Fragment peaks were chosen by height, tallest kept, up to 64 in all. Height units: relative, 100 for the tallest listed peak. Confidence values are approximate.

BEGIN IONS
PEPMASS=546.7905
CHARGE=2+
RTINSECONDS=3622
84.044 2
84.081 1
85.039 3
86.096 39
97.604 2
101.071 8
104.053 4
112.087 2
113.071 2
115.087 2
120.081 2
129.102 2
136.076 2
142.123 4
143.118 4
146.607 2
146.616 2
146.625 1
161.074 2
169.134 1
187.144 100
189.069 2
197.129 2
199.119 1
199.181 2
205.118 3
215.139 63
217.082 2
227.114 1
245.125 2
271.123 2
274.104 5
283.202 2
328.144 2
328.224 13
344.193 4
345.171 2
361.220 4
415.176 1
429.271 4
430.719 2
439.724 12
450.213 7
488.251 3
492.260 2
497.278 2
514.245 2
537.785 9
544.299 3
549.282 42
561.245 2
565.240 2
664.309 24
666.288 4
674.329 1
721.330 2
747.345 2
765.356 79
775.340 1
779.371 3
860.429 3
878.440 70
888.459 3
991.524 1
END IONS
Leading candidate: TLITDGMRSV [near certain, 99%]
Modifications: none | Calculated mass: 1091.5645 Da | Explained intensity: 86% | Source protein: Cleavage and polyadenylation specificity factor subunit 1 (CPSF1, Q10570) | Location: 348-357 | Protein's organism: Homo sapiens | Order taken from the database: none
Annotated peaks:
| m/z | ion |
|---|---|
| 205.118 | y2 |
| 361.220 | y3 |
| 492.260 | y4 |
| 549.282 | y5 |
| 664.309 | y6 |
| 765.356 | y7 |
| 878.440 | y8 |
| 439.724 | y8++ |
| 991.524 | y9 |
| 215.139 | b2 |
| 328.224 | b3 |
| 429.271 | b4 |
| 544.299 | b5 |
| 888.459 | b8 |
| 488.251 | b9++ |
| 344.193 | y3-NH3 |
| 747.345 | y7-H2O |
| 860.429 | y8-H2O |
| 430.719 | y8-H2O++ |
| 197.129 | b2-H2O |
| 187.144 | a2 |
| 537.785 | p-H2O++ |
| 161.074 | int(GM-CO) |
| 189.069 | int(GM) |
| 217.082 | int(TD) |
| 274.104 | int(TDG) |
| 345.171 | int(GMR) |
| 86.096 | L/I immonium |
| 104.053 | M immonium |
| 112.087 | R-NH3 immonium |

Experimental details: Organism: Homo sapiens. A protease was not used on the sample before the peptides were measured. Which instrument and fragmentation? Orbitrap Fusion and HCD.